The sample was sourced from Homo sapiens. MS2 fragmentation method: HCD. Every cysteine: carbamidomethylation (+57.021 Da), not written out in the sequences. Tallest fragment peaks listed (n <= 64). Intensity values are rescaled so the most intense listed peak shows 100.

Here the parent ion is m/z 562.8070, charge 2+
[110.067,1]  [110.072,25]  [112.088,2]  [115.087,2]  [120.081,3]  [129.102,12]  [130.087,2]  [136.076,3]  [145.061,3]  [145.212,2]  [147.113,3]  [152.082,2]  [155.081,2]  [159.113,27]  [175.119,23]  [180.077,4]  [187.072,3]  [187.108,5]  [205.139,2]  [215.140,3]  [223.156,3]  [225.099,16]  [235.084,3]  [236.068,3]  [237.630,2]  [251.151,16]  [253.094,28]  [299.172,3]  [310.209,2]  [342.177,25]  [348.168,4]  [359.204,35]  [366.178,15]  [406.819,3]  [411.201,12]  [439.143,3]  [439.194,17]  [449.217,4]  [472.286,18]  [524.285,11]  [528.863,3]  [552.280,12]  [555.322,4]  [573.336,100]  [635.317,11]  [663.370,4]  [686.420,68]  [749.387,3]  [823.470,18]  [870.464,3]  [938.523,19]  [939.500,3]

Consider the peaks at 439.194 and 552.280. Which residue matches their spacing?
The step is 113.086; leucine or isoleucine (L/I) has residue mass 113.084 and matches it.

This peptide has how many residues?
10 amino acid residues.

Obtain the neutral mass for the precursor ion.
A neutral mass of 1123.599 Da follows from (m/z − 1.00728) × 2.

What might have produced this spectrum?
* SVDHLTIPSR (very high, 99%)

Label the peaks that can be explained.
| m/z | ion |
|---|---|
| 573.336 | y5 |
| 686.420 | y6 |
| 359.204 | y3 |
| 253.094 | int DH |
| 159.113 | a2 |
| 110.072 | imm H |
| 342.177 | y3-NH3 |
| 175.119 | y1 |
| 472.286 | y4 |
| 439.194 | b4 |
| 225.099 | int DH-CO |
| 251.151 | int HL |
| 366.178 | int DHL |
| 411.201 | a4 |
| 552.280 | b5 |
| 635.317 | b6-H2O |
| 524.285 | a5 |
| 187.108 | b2 |
| 555.322 | y5-H2O |
| 215.140 | int LT |
| 223.156 | int HL-CO |
| 112.088 | imm R-NH3 |

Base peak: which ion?
The signal at m/z 573.336 is annotated y5: the last 5 residues (TIPSR), charge 1+.

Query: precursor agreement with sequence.
The mass error is +0.8 ppm, as the calculated m/z is 562.8066.

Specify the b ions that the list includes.
b2, b4 and b5.